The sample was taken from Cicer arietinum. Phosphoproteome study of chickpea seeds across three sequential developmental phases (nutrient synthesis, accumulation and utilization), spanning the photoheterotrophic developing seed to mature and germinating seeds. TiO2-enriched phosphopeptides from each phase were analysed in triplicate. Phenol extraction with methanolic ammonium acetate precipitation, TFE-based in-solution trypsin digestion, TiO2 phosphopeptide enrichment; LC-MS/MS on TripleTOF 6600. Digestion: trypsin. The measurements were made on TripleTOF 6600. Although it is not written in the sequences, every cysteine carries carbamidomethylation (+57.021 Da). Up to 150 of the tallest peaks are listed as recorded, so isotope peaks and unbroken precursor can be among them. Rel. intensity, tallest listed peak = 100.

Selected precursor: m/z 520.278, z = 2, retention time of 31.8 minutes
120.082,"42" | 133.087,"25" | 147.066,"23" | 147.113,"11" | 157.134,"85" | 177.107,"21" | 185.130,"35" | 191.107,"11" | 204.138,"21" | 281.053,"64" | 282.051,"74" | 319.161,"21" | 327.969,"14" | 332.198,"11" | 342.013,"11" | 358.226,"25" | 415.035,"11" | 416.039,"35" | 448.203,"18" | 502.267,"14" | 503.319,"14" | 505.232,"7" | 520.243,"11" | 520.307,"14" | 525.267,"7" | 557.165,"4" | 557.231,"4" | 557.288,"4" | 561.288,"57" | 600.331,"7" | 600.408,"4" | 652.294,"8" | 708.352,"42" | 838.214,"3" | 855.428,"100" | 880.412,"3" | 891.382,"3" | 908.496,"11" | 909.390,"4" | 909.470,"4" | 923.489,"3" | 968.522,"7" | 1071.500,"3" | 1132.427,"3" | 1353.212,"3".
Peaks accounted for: 147.113 -> y1, 204.138 -> y2, 319.161 -> y3, 448.203 -> y4, 561.288 -> y5, 708.352 -> y6, 855.428 -> y7, 968.522 -> y8, 185.130 -> b2, 332.198 -> b3, 157.134 -> a2, 505.232 -> FIED internal, 120.082 -> imm. F
Putative peptide: AIFFIEDGK (99%)
Elemental formula: C50H74N10O14; Calculated mass: 1038.5386 Da; Intensity explained: 51%; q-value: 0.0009; Source protein: Translation machinery-associated protein 22 (LOC101503115, A0A1S2XEC7); Protein positions: 180-188